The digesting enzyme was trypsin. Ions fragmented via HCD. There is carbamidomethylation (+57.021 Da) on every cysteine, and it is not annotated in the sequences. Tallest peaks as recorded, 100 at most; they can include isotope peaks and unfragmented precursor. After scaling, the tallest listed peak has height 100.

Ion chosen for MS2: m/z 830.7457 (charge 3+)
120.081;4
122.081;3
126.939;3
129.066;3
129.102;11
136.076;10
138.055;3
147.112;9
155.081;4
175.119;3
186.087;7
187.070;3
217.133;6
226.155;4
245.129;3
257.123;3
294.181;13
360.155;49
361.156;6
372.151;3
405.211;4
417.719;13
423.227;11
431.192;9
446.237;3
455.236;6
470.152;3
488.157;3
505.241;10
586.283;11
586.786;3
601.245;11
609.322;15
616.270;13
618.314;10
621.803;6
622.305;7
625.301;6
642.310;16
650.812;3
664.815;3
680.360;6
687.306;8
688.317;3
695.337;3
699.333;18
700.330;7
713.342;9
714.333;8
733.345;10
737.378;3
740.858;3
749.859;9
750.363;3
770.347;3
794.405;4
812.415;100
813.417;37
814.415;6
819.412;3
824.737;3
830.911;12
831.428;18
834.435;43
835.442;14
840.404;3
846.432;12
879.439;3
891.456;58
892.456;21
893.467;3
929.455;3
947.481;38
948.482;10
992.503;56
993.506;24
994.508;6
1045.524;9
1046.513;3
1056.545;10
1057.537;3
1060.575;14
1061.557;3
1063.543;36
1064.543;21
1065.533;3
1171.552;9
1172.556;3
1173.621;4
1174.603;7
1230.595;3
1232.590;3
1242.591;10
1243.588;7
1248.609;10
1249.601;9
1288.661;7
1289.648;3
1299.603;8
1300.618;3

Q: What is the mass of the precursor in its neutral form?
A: 2489.215 Da, i.e. (m/z − 1.00728) × 3.

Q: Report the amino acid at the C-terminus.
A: Lysine (K)

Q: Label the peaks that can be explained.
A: 120.081 = imm. F | 129.066 = internal AG | 129.102 = y1-H2O | 147.112 = y1 | 155.081 = internal GP | 186.087 = internal GQ | 187.070 = internal DA | 217.133 = internal PF-CO | 226.155 = internal PK | 245.129 = internal PF | 257.123 = internal AGQ | 294.181 = y2 | 360.155 = internal PFD | 361.156 = internal PFD M+1 | 372.151 = internal DAGQ | 405.211 = y3-H2O | 417.719 = y8 2+ | 423.227 = y3 | 431.192 = internal PFDA | 446.237 = y9 2+ | 455.236 = b9 2+ | 586.283 = b11 2+ | 586.786 = b11 2+ M+1 | 609.322 = y5 | 616.270 = internal PFDAGQ | 621.803 = b12 2+ | 622.305 = b12 2+ M+1 | 642.310 = internal PKDSDV | 680.360 = y6 | 695.337 = b7-H2O | 713.342 = b7 | 714.333 = b14 2+ | 737.378 = y7 | 740.858 = b15-H2O 2+ | 749.859 = b15 2+ | 750.363 = b15 2+ M+1 | 794.405 = b8-H2O | 812.415 = b8 | 813.417 = b8 M+1 | 814.415 = b8 M+2 | 824.737 = p-H2O 3+ | 834.435 = y8 | 835.442 = y8 M+1 | 891.456 = y9 | 892.456 = y9 M+1 | 893.467 = y9 M+2 | 992.503 = y10 | 993.506 = y10 M+1 | 994.508 = y10 M+2 | 1045.524 = y11-H2O | 1046.513 = y11-NH3 | 1056.545 = b10 | 1063.543 = y11 | 1064.543 = y11 M+1 | 1171.552 = b11 | 1172.556 = b11 M+1 | 1230.595 = y13-H2O | 1242.591 = b12 | 1243.588 = b12 M+1 | 1248.609 = y13 | 1249.601 = y13 M+1 | 1299.603 = b13 | 1300.618 = b13 M+1

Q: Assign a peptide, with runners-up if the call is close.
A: LGPKDSDVPFDAGQATGPGASVEFK
Estimated probability: 0.99

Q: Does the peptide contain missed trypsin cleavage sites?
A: Yes: after K4 (1 in all).

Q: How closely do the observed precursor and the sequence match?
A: Referenced to the computed m/z of 830.7431, the error is +3.1 ppm.

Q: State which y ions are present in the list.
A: y1, y2, y3, y5, y6, y7, y8, y9, y10, y11 and y13.